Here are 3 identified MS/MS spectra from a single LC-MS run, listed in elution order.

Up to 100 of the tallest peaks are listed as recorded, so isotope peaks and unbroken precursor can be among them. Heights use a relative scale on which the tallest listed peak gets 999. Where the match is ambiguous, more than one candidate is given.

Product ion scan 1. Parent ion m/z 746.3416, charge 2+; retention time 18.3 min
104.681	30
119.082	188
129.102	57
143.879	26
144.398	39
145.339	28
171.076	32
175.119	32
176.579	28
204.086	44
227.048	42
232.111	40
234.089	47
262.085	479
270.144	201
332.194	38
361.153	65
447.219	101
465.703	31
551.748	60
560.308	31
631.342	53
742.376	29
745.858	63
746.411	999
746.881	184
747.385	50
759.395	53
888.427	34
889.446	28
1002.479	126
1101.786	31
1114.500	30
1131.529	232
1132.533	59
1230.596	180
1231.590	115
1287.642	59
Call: TC[+57.0215]VENEQALN[+0.9840]NAK (confidence 0.95)
Cleavages seen: 8 of 12 | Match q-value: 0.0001 | Source protein: Sidoreflexin (PSYICH_LOCUS7714, A0A9P0CYQ5) | Residues: 32-44
Identified fragments:
* 129.102 = y1-H2O
* 234.089 = a2
* 262.085 = b2
* 332.194 = y3
* 361.153 = b3
* 447.219 = y4
* 560.308 = y5
* 631.342 = y6
* 742.376 = y7-NH3
* 759.395 = y7
* 1002.479 = y9
* 1114.500 = y10-NH3
* 1131.529 = y10
* 1132.533 = y10 13C
* 1230.596 = y11
* 1231.590 = y11 13C

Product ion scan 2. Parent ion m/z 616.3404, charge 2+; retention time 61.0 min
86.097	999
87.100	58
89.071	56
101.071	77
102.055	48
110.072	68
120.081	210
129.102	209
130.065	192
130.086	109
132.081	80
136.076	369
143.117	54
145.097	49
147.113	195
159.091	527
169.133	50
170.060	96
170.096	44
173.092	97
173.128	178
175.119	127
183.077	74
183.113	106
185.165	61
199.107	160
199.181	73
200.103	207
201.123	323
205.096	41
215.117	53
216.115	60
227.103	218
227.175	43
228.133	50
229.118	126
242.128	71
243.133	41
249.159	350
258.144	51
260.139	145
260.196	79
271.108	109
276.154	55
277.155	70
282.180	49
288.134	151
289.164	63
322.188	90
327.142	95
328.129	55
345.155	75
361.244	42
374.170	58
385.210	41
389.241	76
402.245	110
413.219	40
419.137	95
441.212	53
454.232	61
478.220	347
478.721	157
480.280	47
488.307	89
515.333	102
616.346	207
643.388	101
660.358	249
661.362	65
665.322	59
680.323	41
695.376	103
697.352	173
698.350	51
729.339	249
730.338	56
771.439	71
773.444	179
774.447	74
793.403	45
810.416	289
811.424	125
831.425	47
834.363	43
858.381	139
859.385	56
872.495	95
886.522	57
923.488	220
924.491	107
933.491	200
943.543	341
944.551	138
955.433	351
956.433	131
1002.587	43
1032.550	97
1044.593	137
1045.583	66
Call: WTGLIGDVLEK picked at isotope +1 (confidence 0.99)
Cleavages seen: 9 of 10 | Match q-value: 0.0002 | Source protein: Glutamate receptor ionotropic, kainate 2 (PSYICH_LOCUS4845, A0A9P0G6A4) | Residues: 473-483
Identified fragments:
* 86.097 = imm(L/I)
* 87.100 = imm(L/I) 13C
* 102.055 = imm(E)
* 129.102 = y1-H2O
* 130.086 = y1-NH3
* 147.113 = y1
* 159.091 = imm(W)
* 258.144 = y2-H2O
* 260.139 = a2
* 276.154 = y2
* 288.134 = b2
* 327.142 = b3-H2O
* 345.155 = b3
* 385.210 = int(IGDV)
* 389.241 = y3
* 488.307 = y4
* 660.358 = y6
* 661.362 = y6 13C
* 773.444 = y7
* 774.447 = y7 13C
* 886.522 = y8
* 943.543 = y9
* 944.551 = y9 13C
* 1044.593 = y10

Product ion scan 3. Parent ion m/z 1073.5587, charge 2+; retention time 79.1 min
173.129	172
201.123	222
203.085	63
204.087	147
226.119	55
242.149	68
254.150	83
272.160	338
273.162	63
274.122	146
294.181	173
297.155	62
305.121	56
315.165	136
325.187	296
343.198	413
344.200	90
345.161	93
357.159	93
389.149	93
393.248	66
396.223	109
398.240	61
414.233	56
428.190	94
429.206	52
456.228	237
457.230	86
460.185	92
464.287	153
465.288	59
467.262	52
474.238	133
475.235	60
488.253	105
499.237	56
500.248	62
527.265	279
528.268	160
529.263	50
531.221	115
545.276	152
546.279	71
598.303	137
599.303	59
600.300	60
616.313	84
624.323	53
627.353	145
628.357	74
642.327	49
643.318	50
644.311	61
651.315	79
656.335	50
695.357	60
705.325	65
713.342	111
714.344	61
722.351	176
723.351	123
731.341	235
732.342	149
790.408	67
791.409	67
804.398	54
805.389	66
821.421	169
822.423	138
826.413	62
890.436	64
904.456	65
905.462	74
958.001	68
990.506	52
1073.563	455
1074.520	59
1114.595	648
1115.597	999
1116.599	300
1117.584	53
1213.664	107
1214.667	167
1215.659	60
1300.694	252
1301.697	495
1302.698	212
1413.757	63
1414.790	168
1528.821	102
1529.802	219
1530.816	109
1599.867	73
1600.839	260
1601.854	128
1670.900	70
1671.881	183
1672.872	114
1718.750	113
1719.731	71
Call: TVAAMAADISVPLNYYAVFK picked at isotope +2 (confidence 0.98)
Cleavages seen: 16 of 19 | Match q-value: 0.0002 | Source protein: 2-hydroxyacyl-CoA lyase (PSYICH_LOCUS10580, A0A9P0D4C9) | Residues: 353-372
Identified fragments:
* 173.129 = a2
* 201.123 = b2
* 203.085 = int(AM)
* 242.149 = int(VAA)
* 254.150 = b3-H2O
* 272.160 = b3
* 273.162 = b3 13C
* 274.122 = int(AAM)
* 294.181 = y2
* 325.187 = b4-H2O
* 343.198 = b4
* 344.200 = b4 13C
* 345.161 = int(AAMA)
* 389.149 = int(MAAD)
* 393.248 = y3
* 456.228 = b5-H2O
* 457.230 = b5-H2O 13C
* 464.287 = y4
* 465.288 = y4 13C
* 474.238 = b5
* 488.253 = int(PLNY)
* 527.265 = b6-H2O
* 528.268 = b6-H2O 13C
* 545.276 = b6
* 546.279 = b6 13C
* 598.303 = b7-H2O
* 599.303 = b7-H2O 13C
* 616.313 = b7
* 627.353 = y5
* 628.357 = y5 13C
* 651.315 = int(PLNYY)
* 722.351 = int(PLNYYA)
* 723.351 = int(PLNYYA) 13C
* 731.341 = b8
* 732.342 = b8 13C
* 790.408 = y6
* 791.409 = y6 13C
* 826.413 = b9-H2O
* 904.456 = y7
* 905.462 = y7 13C
* 1114.595 = y9
* 1115.597 = y9 13C
* 1116.599 = y9 13C2
* 1213.664 = y10
* 1214.667 = y10 13C
* 1300.694 = y11
* 1301.697 = y11 13C
* 1302.698 = y11 13C2

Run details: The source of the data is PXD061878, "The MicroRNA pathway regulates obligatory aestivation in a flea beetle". Derived from Psylliodes chrysocephalus. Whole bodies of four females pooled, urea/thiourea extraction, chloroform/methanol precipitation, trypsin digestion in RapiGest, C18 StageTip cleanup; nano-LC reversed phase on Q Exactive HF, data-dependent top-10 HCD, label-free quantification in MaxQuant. Recorded for this sample: material: whole body, adult females (pool of 4). Digestion was done with trypsin. Fragment ions were generated by HCD.